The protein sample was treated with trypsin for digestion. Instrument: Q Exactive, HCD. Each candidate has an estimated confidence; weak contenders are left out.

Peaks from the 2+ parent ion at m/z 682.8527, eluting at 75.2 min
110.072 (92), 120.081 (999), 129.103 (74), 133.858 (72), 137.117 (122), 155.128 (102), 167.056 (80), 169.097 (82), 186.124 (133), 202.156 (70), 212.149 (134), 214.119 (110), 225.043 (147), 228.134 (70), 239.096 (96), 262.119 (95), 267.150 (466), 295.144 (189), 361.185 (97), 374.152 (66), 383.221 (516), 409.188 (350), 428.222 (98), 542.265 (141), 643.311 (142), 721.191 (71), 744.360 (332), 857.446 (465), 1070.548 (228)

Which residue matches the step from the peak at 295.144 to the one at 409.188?
The step is 114.044; asparagine (N) has residue mass 114.043 and matches it.

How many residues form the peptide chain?
Peptide length = 12 residues.

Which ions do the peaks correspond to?
- y1, 155.128
- y2, 212.149
- y4, 428.222
- y5, 542.265
- y6, 643.311
- y7, 744.360
- y8, 857.446
- y10, 1070.548
- b2, 295.144
- b3, 409.188
- y1-H2O, 137.117
- a2, 267.150
- internal-NV-CO, 186.124
- internal-NV, 214.119
- internal-FN, 262.119
- internal-FNV, 361.185
- imm. F, 120.081

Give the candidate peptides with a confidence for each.
FFNVLTTNTDGK[Label:13C(6)15N(2)] [secure]

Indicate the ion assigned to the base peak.
The ion observed at m/z 120.081 is imm. F. It represents the immonium ion of phenylalanine.

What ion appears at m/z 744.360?
You are looking at y7 at m/z 744.360, which corresponds to the last 7 residues (TTNTDGK), charge 1+.

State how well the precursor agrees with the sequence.
The calculated value is m/z 682.8504, and the resulting error is +3.3 ppm.

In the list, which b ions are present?
b2 and b3.